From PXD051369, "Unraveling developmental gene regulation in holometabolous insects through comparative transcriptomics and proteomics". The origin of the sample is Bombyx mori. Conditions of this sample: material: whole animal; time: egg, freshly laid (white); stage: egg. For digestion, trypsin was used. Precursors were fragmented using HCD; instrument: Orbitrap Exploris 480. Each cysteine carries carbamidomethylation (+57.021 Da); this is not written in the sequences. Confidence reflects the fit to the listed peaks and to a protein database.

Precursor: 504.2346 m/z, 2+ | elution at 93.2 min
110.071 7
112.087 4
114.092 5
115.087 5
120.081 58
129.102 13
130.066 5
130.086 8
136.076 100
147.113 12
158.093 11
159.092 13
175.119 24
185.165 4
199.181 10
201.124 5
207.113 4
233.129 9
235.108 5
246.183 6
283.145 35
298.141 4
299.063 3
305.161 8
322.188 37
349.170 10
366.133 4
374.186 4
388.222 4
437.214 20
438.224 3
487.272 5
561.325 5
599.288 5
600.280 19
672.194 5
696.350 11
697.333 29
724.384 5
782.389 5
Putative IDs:
* YFPYN[Deamidated]FR, confident
Chemical formula: C51H62N10O12
Monoisotopic mass: 1006.4549 Da
Mass error: -0.2 ppm
Backbone bonds with an ion: 5 of 6
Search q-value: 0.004
Precursor neutral mass: 1006.455 Da
Explained peaks: Imm-Y at 136.08; Imm-F at 120.08; y2 at 322.19; a2 at 283.15; y5 at 697.33; y1 at 175.12; y3 at 437.21; y4 at 600.28; y1-NH3 at 158.09; y5^2+ at 349.17; y2-NH3 at 305.16; Imm-R-NH3 at 112.09